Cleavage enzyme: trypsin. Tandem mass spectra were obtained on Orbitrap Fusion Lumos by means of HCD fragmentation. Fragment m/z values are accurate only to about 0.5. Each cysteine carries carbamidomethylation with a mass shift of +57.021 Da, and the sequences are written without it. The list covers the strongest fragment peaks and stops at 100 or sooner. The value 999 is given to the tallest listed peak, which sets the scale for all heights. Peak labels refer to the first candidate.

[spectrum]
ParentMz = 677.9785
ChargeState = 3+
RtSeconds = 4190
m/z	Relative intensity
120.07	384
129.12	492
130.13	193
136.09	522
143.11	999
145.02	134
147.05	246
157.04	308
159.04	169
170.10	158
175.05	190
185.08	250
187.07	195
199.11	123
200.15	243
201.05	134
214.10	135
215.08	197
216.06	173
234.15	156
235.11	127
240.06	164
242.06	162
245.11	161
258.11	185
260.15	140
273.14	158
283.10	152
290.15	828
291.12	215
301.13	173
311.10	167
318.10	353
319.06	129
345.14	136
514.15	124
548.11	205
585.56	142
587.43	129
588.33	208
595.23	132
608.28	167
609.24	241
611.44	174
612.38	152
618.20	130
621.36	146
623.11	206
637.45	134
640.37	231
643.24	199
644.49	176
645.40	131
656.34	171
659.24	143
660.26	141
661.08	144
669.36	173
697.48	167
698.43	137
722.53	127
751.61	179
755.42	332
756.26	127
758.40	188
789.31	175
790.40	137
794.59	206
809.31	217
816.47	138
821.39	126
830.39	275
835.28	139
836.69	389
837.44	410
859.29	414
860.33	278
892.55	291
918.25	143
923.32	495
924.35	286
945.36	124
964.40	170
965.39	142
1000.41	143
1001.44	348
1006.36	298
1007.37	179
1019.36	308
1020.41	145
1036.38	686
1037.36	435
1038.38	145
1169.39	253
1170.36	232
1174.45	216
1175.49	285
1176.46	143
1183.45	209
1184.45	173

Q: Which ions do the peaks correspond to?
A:
- y1, 175.05
- y4, 548.11
- y6, 789.31
- y8, 1019.36
- y10²⁺, 640.37
- y12²⁺, 755.42
- y13²⁺, 836.69
- b2, 145.02
- y1-H2O, 157.04
- b3-H2O, 214.10
- Imm-F, 120.07
- Imm-Y, 136.09
- y8 M+1, 1020.41

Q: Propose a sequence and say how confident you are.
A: SGSQYDDFLTELKDEER
How sure: 0.99

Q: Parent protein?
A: Coactosin-like protein (A0A913WRA1), residues 41 to 57.

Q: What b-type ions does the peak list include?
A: b2.